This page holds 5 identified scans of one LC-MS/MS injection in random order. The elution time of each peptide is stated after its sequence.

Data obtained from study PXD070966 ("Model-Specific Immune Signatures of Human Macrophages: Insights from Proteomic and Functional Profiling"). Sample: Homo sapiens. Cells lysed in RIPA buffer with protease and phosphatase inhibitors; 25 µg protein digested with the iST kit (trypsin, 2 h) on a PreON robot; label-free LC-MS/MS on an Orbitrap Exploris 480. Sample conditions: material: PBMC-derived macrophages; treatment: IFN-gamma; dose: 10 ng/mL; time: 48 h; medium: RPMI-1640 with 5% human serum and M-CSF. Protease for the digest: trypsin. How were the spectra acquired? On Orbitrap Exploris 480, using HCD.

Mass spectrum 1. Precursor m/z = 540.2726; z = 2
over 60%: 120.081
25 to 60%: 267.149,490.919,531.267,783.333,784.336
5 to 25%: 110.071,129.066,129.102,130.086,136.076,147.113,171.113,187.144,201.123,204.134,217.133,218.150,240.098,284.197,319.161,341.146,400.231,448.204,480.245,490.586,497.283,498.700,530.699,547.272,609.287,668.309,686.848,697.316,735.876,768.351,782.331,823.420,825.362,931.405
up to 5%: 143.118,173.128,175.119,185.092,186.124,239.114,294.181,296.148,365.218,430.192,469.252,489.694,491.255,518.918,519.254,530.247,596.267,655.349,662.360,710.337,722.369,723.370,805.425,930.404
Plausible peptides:
1) QQTLEDAFK: near certain
Identified fragments:
m/z 120.08: imm F
m/z 129.10: y1-H2O
m/z 130.09: y1-NH3
m/z 147.11: y1
m/z 239.11: b2-H2O
m/z 240.10: b2-NH3
m/z 294.18: y2
m/z 341.15: b3-NH3
m/z 365.22: y3
m/z 480.25: y4
m/z 531.27: precursor-H2O²⁺
m/z 609.29: y5
m/z 697.32: b6-H2O
m/z 722.37: y6
m/z 768.35: b7-H2O
m/z 823.42: y7
Eluted at 30.4 min

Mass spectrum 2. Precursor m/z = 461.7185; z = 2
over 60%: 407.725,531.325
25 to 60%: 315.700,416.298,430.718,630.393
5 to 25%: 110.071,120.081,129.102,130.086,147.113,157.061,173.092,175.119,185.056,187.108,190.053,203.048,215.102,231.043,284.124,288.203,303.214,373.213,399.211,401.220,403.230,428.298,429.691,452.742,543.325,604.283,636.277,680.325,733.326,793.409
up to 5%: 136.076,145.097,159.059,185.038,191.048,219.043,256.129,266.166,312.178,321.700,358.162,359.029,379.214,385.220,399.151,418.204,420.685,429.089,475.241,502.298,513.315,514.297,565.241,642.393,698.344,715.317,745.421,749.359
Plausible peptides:
1) [Acetyl]-M[Oxidation]SDDIRK: near certain
Identified fragments:
m/z 129.10: y1-H2O
m/z 130.09: y1-NH3
m/z 147.11: y1
m/z 190.05: b1
m/z 266.17: y4²⁺
m/z 303.21: y2
m/z 385.22: int(DIR)
m/z 416.30: y3
m/z 513.32: y4-H2O
m/z 514.30: y4-NH3
m/z 531.33: y4
Eluted at 8.0 min

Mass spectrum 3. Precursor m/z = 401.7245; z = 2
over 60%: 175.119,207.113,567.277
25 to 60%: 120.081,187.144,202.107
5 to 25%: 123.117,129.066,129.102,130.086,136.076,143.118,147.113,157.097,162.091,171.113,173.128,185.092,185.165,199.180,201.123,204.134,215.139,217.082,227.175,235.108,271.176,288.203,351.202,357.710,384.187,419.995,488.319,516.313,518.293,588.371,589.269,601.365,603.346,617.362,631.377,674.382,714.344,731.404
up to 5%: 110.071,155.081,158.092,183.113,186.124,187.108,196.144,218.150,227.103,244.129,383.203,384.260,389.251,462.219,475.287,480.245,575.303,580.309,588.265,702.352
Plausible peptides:
1) AGADSLLR: near certain
Identified fragments:
m/z 129.07: b2
m/z 158.09: y1-NH3
m/z 175.12: y1
m/z 271.18: y2-NH3
m/z 288.20: y2
m/z 384.26: y3-NH3
m/z 488.32: y4
m/z 603.35: y5
m/z 674.38: y6
m/z 731.40: y7
Probable co-eluting peptide: SFSEFGK [z=2] - y1 147.11, y2 204.13, b2 235.11, y3 351.20, y4 480.25, y5 567.28, y6 714.34
Eluted at 21.3 min

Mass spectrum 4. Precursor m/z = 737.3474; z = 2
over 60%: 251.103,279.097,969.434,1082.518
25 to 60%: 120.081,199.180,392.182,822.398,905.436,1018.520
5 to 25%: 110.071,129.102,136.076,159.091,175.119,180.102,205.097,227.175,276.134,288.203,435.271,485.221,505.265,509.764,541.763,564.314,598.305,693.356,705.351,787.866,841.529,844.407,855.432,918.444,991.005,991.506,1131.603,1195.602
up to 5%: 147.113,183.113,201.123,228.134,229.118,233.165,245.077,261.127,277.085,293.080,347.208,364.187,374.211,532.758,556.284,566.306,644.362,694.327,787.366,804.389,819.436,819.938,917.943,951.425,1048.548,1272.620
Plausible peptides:
1) DYLLM[Oxidation]EEEFIR: near certain
Identified fragments:
m/z 120.08: imm F
m/z 136.08: imm Y
m/z 175.12: y1
m/z 199.18: int(LL-CO)
m/z 227.18: int(LL)
m/z 251.10: a2
m/z 261.13: int(LM[Oxidation])
m/z 277.09: int(M[Oxidation]E)
m/z 279.10: b2
m/z 288.20: y2
m/z 364.19: a3
m/z 374.21: int(LLM[Oxidation])
m/z 392.18: b3
m/z 435.27: y3
m/z 485.22: y7²⁺
m/z 505.27: b4
m/z 509.76: y8-CH4SO²⁺
m/z 532.76: y8-H2O²⁺
m/z 541.76: y8²⁺
m/z 564.31: y4
m/z 566.31: y9-CH4SO²⁺
m/z 598.31: y9²⁺
m/z 693.36: y5
m/z 705.35: precursor-CH4SO²⁺
m/z 804.39: y6-H2O
m/z 822.40: y6
m/z 905.44: y7-CH4SO
m/z 951.43: y7-H2O
m/z 969.43: y7
m/z 1018.52: y8-CH4SO
m/z 1082.52: y8
m/z 1131.60: y9-CH4SO
m/z 1195.60: y9
Eluted at 59.3 min

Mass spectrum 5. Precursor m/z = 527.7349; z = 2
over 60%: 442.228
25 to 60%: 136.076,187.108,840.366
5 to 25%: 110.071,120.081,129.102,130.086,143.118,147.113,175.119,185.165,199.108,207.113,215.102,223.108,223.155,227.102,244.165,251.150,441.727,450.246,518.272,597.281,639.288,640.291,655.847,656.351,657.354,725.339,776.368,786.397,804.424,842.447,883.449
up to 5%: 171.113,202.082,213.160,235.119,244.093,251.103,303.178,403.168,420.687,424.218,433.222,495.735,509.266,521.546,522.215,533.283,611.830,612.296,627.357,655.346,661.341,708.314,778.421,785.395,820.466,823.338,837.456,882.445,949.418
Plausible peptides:
1) DVDQM[Oxidation]FQR: near certain
Identified fragments:
m/z 120.08: imm F
m/z 175.12: y1
m/z 187.11: a2
m/z 215.10: b2
m/z 303.18: y2
m/z 420.69: y6²⁺
m/z 433.22: y3-NH3
m/z 450.25: y3
m/z 495.74: precursor-CH4SO²⁺
m/z 533.28: y4-CH4SO
m/z 597.28: y4
m/z 661.34: y5-CH4SO
m/z 708.31: y5-NH3
m/z 725.34: y5
m/z 776.37: y6-CH4SO
m/z 823.34: y6-NH3
m/z 840.37: y6
Eluted at 19.8 min